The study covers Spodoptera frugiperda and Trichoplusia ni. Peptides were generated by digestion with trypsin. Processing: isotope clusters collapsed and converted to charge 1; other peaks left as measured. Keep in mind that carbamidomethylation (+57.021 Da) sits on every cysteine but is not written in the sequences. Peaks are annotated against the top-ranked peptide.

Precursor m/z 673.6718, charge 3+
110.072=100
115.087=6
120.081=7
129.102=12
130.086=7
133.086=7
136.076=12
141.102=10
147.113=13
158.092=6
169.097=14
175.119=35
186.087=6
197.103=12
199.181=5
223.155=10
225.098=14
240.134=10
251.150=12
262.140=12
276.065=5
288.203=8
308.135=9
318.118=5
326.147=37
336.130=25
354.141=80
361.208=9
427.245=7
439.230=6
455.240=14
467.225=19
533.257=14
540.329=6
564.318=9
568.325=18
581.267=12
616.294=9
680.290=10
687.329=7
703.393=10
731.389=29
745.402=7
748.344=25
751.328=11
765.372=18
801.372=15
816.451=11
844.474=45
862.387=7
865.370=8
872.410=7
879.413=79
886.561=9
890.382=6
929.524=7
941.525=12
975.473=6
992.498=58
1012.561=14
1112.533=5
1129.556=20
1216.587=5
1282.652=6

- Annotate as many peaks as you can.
  147.113 is y1, 262.140 is y2, 361.208 is y3, 533.257 is y5, 680.290 is y6, 751.328 is y7, 865.370 is y8, 455.240 is b4, 568.325 is b5, 731.389 is b6, 844.474 is b7, 941.525 is b8, 1012.561 is b9, 129.102 is y1-H2O, 130.086 is y1-NH3, 616.294 is y6-CH4SO, 687.329 is y7-CH4SO, 801.372 is y8-CH4SO, 872.410 is y9-CH4SO, 427.245 is a4, 540.329 is a5, 703.393 is a6, 240.134 is internal PAA, 110.072 is imm H, 120.081 is imm F, 136.076 is imm Y

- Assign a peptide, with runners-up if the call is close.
  * VFAHIYLPAAANAM(ox)GDVDK [0.99]